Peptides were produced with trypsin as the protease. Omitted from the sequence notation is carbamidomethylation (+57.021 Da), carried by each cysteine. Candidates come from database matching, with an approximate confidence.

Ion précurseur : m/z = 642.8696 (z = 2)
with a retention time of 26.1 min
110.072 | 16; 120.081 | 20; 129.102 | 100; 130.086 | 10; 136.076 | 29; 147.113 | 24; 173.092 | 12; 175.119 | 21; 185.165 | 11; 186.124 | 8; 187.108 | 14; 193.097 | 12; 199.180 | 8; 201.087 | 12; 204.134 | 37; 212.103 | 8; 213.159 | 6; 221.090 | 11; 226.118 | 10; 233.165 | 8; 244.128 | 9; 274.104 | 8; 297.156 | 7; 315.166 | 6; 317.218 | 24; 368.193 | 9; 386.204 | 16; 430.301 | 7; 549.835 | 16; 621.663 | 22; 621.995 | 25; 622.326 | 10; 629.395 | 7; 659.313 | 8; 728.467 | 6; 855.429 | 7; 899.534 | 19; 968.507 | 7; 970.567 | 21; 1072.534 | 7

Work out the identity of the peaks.
y1-H2O = 129.102; y1-NH3 = 130.086; y1 = 147.113; y2-H2O = 186.124; y2-NH3 = 187.108; y2 = 204.134; b3-H2O = 297.156; b3 = 315.166; y3 = 317.218; b4-H2O = 368.193; b4 = 386.204; y4 = 430.301; y11++ = 549.835; y6 = 629.395; y7 = 728.467; b9 = 855.429; y9 = 899.534; b10 = 968.507; y10 = 970.567

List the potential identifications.
#1 ADKAGNVQAIIGK - 0.99

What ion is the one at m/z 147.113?
m/z 147.113 represents y1, namely the last residue (K), charge 1+.